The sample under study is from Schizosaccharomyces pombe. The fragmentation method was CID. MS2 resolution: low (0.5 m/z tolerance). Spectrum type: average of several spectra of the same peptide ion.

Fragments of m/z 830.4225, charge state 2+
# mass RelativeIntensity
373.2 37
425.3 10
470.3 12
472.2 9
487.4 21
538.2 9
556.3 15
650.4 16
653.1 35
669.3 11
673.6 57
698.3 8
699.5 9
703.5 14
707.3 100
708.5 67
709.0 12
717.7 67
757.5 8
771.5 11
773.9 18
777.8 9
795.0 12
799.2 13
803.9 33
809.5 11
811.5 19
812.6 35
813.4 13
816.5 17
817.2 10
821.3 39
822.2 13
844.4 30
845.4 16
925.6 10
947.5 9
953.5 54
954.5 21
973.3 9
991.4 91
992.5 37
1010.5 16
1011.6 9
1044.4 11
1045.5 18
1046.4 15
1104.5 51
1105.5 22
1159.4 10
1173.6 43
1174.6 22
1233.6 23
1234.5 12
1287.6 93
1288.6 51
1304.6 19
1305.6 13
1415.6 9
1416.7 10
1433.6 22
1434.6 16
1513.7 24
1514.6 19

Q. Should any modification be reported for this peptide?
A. None to report.

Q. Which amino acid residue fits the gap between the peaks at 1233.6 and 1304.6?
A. The separation is 71.0, consistent with alanine (A) at residue mass 71.0.

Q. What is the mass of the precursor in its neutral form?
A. In daltons, 1658.830, from (m/z − 1.00728) × 2.

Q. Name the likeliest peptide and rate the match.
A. IIEAELFHGYNPEK
Est. probability: 99%

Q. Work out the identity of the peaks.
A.
373.2	y3
487.4	y8-H2O^2+ or y4
538.2	b5-H2O
556.3	b5
650.4	y5
653.1	y11^2+
669.3	b6
707.3	y6
717.7	y12^2+
757.5	b13^2+
773.9	y13^2+
816.5	b7
821.3	precursor-H2O^2+
844.4	y7
845.4	y7 iso1
953.5	b8
954.5	b8 iso1
991.4	y8
992.5	y8 iso1
1010.5	b9
1011.6	b9 iso1
1104.5	y9
1105.5	y9 iso1
1173.6	b10
1174.6	b10 iso1
1233.6	y10
1234.5	y10 iso1
1287.6	b11
1288.6	b11 iso1
1304.6	y11
1305.6	y11 iso1
1415.6	y12-H2O
1433.6	y12
1434.6	y12 iso1
1513.7	b13
1514.6	b13 iso1

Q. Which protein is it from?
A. Fatty acid synthase subunit alpha (fas2, Q10289), residues 1062 to 1075.

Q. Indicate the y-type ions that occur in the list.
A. y3, y5, y6, y7, y8, y9, y10, y11, y12 and y13.